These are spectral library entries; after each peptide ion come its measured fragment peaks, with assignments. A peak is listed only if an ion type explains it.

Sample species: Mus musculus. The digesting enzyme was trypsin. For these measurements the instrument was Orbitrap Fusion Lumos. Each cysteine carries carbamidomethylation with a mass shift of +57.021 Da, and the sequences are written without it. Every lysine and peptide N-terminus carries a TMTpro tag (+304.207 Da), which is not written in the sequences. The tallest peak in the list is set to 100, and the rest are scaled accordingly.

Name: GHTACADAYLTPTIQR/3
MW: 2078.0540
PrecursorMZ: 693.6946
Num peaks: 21
110.072 12 H immonium
136.076 100 Y immonium
175.120 25 y1
250.152 19 b2(2+)
291.671 36 b3-H2O(2+)
300.676 22 b3(2+)
327.189 13 b4-H2O(2+)
336.195 13 b4(2+)
347.103 11 internal CAD
362.239 11 b1
416.207 12 b5(2+)
499.298 20 b2
509.242 61 b7(2+)
544.762 12 b8(2+)
600.346 9 b3
614.364 35 y5
671.385 23 b4
715.411 18 y6
828.498 21 y7
991.560 14 y8
1062.595 11 y9
Chance of being right: 99%

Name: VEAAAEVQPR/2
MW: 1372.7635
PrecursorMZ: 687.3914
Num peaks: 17
112.087 23 R-NH3 immonium
158.094 25 y1-NH3
175.119 81 y1
255.147 87 y2-NH3
272.174 74 y2
305.216 53 cleaved tag
376.288 24 a1
404.286 59 b1
499.302 92 y4
533.321 27 b2
604.369 41 b3
675.405 48 b4
746.440 46 b5
770.423 31 y7
841.461 100 y8
875.486 88 b6
970.501 54 y9
Chance of being right: 99%

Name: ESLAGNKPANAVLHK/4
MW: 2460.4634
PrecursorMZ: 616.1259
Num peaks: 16
110.072 62 H immonium
283.141 16 internal PAN
294.695 27 y2(2+)
305.216 53 cleaved tag
434.256 18 b1
451.321 100 y1
588.383 44 y2
634.372 25 b3
654.893 91 b7(2+)
701.471 19 y3
705.419 13 b4
762.440 11 b5
795.963 24 b10(2+)
831.481 19 b11(2+)
881.015 13 b12(2+)
1153.699 11 y8
Chance of being right: 99%

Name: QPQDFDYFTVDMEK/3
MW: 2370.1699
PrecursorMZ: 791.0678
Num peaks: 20
120.081 62 F immonium
136.076 56 Y immonium
173.129 8 internal TV-CO
201.125 6 internal TV
226.119 9 internal PQ
305.216 14 cleaved tag
316.150 6 internal TVD
341.150 13 internal PQD
405.283 14 a1
433.275 100 b1
451.323 45 y1
530.323 5 b2
580.367 24 y2
603.242 16 internal PQDFD
658.382 7 b3
711.406 12 y3
773.419 26 b4
826.438 20 y4
920.496 6 b5
1035.514 35 b6
Chance of being right: 99%

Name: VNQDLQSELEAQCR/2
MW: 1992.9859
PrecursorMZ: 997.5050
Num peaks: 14
175.120 39 y1
305.217 33 cleaved tag
318.122 35 y2-NH3
376.294 38 a1
404.285 49 b1
518.331 23 b2
534.250 59 y4
761.419 53 b4
776.382 33 y6
988.991 25 precursor-NH3(2+)
992.468 44 y8
1120.500 36 y9
1233.590 100 y10
1590.727 42 y13
Chance of being right: 99%

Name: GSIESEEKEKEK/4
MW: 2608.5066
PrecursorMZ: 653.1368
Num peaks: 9
305.216 71 cleaved tag
362.239 23 b1
449.272 55 b2
451.320 100 y1
534.360 24 a3
562.355 68 b3
580.366 34 y2
691.398 61 b4
1036.511 26 b7
Chance of being right: 99%